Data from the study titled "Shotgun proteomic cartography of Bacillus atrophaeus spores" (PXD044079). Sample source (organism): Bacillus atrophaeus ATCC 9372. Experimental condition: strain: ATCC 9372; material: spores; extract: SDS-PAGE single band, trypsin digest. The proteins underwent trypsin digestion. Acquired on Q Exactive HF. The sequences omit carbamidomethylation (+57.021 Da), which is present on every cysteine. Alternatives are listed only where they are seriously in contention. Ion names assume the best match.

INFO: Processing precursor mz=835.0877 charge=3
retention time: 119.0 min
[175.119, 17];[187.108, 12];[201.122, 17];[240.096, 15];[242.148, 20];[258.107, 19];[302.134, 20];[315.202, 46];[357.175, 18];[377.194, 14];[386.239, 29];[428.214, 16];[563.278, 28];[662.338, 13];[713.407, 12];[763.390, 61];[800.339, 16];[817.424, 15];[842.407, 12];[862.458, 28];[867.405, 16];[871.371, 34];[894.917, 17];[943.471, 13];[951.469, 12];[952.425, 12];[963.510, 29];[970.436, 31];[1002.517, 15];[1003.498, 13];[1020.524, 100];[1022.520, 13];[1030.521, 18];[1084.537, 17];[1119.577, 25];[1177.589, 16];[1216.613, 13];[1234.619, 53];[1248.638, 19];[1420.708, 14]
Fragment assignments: y9 (1020.524), y6 (763.390), y11 (1234.619), b9 (871.371), b10 (970.436), y8 (963.510), y4 (563.278), y7 (862.458), y10 (1119.577), int SVD (302.134), b2 (242.148), int DAA (258.107), b3 (357.175), y1 (175.119), int LS (201.122), b8 (800.339), b4 (428.214), y9-H2O (1002.517), y3 (377.194), y13 (1420.708), y5 (662.338), y11-H2O (1216.613), y9-NH3 (1003.498), b10-H2O (952.425), int SV (187.108)
Proposed sequence: LQDAAADDAVLSVDVGTVTVWMAR, secure
Mass error: -0.5 ppm
Bond coverage: 17 of 23
Protein: Pyruvate oxidase (BATR1942_20900, A0ABN3ZHM6)
Residues: 368-391
Protein's organism: Bacillus atrophaeus
Precursor neutral mass: 2502.241 Da
Stretches of unproven order: L1-Q2, A5-D8, S12-V13, M22-A23